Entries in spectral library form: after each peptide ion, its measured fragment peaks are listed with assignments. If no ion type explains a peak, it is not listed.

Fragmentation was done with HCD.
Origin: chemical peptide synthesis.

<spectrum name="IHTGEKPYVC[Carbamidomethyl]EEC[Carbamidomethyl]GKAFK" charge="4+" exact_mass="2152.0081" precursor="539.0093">
<moz>110.0713 120.0808 129.1023 130.0864 133.0430 136.0757 147.1129 159.0767 186.1237 223.1556 233.1279 239.1133 251.1500 261.1229 262.0858 290.0806 294.1814 346.1545 352.1965 355.6855 360.1918 365.2178 417.1915 419.1223 425.1784 513.2740 520.2479 550.3357 564.7389 605.2708 614.2826 648.3514 710.3625 744.3348 822.3896 839.4031 950.4503 968.4520 1128.4865</moz>
<ab>56 18 100 22 23 17 22 9 13 16 25 14 61 25 7 11 15 7 8 8 7 16 8 7 6 5 7 16 11 5 5 7 19 8 5 13 5 11 13</ab>
<ann>"H immonium" "F immonium" "y1-H2O" "y1-NH3" "C(cam) immonium" "Y immonium" "y1" "int TG" "int GK" "a2" "int PY-CO" "int HT" "b2" "int PY" "int C[Carbamidomethyl]E-CO" "int C[Carbamidomethyl]E" "y2" "int C[Carbamidomethyl]GK" "b3" "y6^2" "int PYV" "y3" "int C[Carbamidomethyl]GKA" "int C[Carbamidomethyl]EE" "int HTGE" "b9^2" "b5-H2O" "y5" "y9^2" "y10-H2O^2" "y10^2" "b6-H2O" "y6" "y12^2" "y7-NH3" "y7" "y8-H2O" "y8" "y9"</ann>
</spectrum>
Est. probability: 0.99